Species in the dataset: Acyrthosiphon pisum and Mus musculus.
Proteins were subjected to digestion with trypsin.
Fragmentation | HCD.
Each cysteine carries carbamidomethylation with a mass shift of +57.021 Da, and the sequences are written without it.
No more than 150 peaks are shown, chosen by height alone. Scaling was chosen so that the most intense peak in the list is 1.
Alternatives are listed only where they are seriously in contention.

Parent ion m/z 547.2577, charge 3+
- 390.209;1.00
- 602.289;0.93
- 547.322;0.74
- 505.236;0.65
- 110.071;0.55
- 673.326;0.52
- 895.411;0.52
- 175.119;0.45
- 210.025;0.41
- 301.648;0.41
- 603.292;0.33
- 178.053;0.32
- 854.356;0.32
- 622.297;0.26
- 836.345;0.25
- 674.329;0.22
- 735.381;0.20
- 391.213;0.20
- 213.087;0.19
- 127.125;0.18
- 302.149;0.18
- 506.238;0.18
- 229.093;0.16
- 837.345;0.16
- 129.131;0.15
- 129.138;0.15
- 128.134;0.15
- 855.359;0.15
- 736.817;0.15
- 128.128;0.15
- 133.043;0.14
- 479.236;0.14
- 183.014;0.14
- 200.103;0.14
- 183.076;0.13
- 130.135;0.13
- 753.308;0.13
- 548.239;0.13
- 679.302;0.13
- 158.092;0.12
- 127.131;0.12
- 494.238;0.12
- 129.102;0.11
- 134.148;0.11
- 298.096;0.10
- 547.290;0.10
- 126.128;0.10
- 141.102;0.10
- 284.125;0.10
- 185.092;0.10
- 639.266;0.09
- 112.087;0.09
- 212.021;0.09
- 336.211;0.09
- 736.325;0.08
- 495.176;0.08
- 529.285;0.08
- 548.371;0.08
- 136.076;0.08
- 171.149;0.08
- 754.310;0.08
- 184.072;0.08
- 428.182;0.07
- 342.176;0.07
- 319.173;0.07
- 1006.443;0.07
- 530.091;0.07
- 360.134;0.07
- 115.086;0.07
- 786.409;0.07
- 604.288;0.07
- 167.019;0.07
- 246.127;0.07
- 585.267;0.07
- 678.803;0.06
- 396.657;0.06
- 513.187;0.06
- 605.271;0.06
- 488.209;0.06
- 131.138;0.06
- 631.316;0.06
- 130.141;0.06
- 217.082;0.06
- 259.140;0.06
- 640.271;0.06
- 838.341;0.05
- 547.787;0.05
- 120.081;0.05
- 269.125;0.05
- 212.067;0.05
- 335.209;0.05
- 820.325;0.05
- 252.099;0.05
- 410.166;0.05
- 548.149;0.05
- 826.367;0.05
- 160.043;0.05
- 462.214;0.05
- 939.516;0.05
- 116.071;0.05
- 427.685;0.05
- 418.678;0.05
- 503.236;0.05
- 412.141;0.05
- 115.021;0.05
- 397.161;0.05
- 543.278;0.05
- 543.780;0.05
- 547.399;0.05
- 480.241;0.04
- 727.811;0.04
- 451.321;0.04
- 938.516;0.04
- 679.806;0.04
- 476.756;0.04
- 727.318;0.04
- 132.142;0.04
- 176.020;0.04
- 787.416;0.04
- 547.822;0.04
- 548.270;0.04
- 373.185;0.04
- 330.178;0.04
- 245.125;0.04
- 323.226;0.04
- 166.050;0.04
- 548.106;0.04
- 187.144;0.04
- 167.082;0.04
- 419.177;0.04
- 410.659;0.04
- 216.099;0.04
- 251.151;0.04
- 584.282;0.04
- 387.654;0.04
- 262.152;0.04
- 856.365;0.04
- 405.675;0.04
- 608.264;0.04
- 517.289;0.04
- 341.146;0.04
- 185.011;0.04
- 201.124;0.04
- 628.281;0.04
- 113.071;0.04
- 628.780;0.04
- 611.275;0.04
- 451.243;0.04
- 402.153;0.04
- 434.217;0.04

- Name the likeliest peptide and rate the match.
  NNIHCNTIAPN(deam)AGSR
Probability correct: 0.99

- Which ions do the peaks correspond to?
  y4 = 390.209, y6 = 602.289, y5 = 505.236, Imm-H = 110.071, y7 = 673.326, y1 = 175.119, y6²⁺ = 301.648, y6 isotope = 603.292, b7 = 854.356, b7-H2O = 836.345, y7 isotope = 674.329, y4 isotope = 391.213, internal-PN(deam) = 213.087, y6²⁺ isotope = 302.149, y5 isotope = 506.238, b2 = 229.093, b7-H2O isotope = 837.345, b7 isotope = 855.359, Imm-C(cam) = 133.043, b4 = 479.236, b6 = 753.308, y1-NH3 = 158.092, internal-HC = 298.096, internal-APN(deam) = 284.125, internal-PN(deam)-CO = 185.092, b5 = 639.266, Imm-R-NH3 = 112.087, b6 isotope = 754.310, b3 = 342.176, y3 = 319.173, y8 = 786.409, y6-NH3 = 585.267, internal-HCNT = 513.187, y5-NH3 = 488.209, b5 isotope = 640.271, b7-H2O 2nd isotope = 838.341, b2-NH3 = 212.067, a7 = 826.367, b4-NH3 = 462.214, b7²⁺ = 427.685, b7-H2O²⁺ = 418.678, internal-HCN = 412.141, b4 isotope = 480.241, y8 isotope = 787.416, y4-NH3 = 373.185, y2-NH3 = 245.125, b7-H2O²⁺ isotope = 419.177, internal-NT = 216.099, internal-IH = 251.151, y6-H2O = 584.282, y2 = 262.152, b7 2nd isotope = 856.365, internal-PN(deam)AG = 341.146, a5 = 611.275, a4 = 451.243

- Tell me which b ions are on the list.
  b2, b3, b4, b5, b6 and b7.